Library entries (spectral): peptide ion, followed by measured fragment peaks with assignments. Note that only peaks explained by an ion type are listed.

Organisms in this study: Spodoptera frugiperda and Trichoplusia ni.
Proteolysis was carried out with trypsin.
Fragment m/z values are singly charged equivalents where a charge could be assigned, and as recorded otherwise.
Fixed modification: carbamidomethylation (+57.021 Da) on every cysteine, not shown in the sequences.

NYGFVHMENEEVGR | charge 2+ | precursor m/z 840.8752
120.081; 3 [imm. F] / 136.076; 3 [imm. Y] / 175.119; 3 [y1] / 205.097; 1 [internal-GF] / 215.114; 1 [y2-NH3] /
232.141; 3 [y2] / 237.135; 2 [internal-VH] / 250.119; 13 [a2] / 261.088; 2 [b2-NH3] / 269.107; 2 [internal-HM] /
278.114; 20 [b2] / 318.108; 3 [b3-NH3] / 331.209; 5 [y3] / 335.135; 21 [b3] / 368.163; 2 [internal-YGF] /
441.225; 1 [internal-GFVH] / 454.209; 6 [a4] / 460.251; 4 [y4] / 465.178; 2 [b4-NH3] / 482.205; 8 [b4] /
541.740; 1 [y9-H2O^2] / 553.279; 1 [a5] / 581.273; 1 [b5] / 589.295; 2 [y5] / 686.314; 1 [y6-NH3] /
701.306; 2 [b6-NH3] / 703.339; 10 [y6] / 718.333; 6 [b6] / 814.373; 2 [y7-H2O] / 832.377; 30 [y7] /
945.409; 1 [y8-H2O] / 946.393; 1 [y8-NH3] / 963.421; 50 [y8] / 978.410; 1 [b8] / 1082.473; 1 [y9-H2O] /
1083.458; 4 [y9-NH3] / 1100.480; 100 [y9] / 1182.529; 2 [y10-NH3] / 1199.548; 33 [y10] / 1221.498; 1 [b10] /
1346.621; 8 [y11] / 1350.553; 1 [b11] / 1403.639; 33 [y12] / 1566.702; 8 [y13] / 1680.743; 33 [precursor]
How sure: 99%

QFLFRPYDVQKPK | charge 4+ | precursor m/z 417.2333
120.081; 41 [imm. F] / 129.103; 29 [y1-H2O] / 130.087; 5 [y1-NH3] / 136.076; 8 [imm. Y] / 147.113; 12 [y1] /
226.155; 17 [y2-H2O] / 244.166; 52 [y2] / 248.139; 3 [a2] / 258.124; 9 [b2-H2O] / 304.177; 11 [internal-FR] /
371.207; 6 [b3-H2O] / 372.261; 18 [y3] / 376.150; 11 [internal-PYD] / 482.310; 6 [y4-H2O] / 483.294; 21 [y4-NH3] /
500.320; 20 [y4] / 532.253; 15 [internal-RPYD] / 565.820; 7 [y9^2] / 574.797; 5 [b9-H2O^2] / 599.390; 13 [y5] /
630.349; 4 [y10-H2O^2] / 630.843; 6 [y10-NH3^2] / 674.377; 6 [b5-H2O] / 675.367; 5 [b5-NH3] / 714.417; 7 [y6] /
771.434; 3 [b6-H2O] / 934.495; 12 [b7-H2O] / 974.534; 9 [y8] / 1049.521; 100 [b8-H2O] / 1277.702; 70 [y10] /
1390.788; 10 [y11]
How sure: 99%

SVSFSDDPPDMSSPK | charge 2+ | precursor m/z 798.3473
120.081; 7 [imm. F] / 159.113; 22 [a2] / 187.108; 13 [b2] / 207.113; 17 [internal-SF-CO] / 235.108; 9 [internal-SF] /
244.166; 5 [y2] / 256.129; 9 [b3-H2O] / 274.140; 8 [b3] / 304.129; 1 [internal-SFS-H2O] / 310.141; 3 [internal-DPP] /
318.093; 4 [internal-SDD] / 322.140; 3 [internal-SFS] / 331.198; 3 [y3] / 418.229; 3 [y4] / 465.162; 3 [internal-FSDD] /
528.214; 1 [internal-PPDMS] / 549.270; 6 [y5] / 615.247; 5 [internal-PPDMSS] / 664.293; 2 [y6] / 761.353; 13 [y7] /
840.400; 5 [y8-H2O] / 858.403; 100 [y8] / 973.427; 8 [y9] / 1088.454; 7 [y10] / 1175.494; 21 [y11] /
1322.552; 4 [y12] / 1409.579; 4 [y13]
How sure: 99%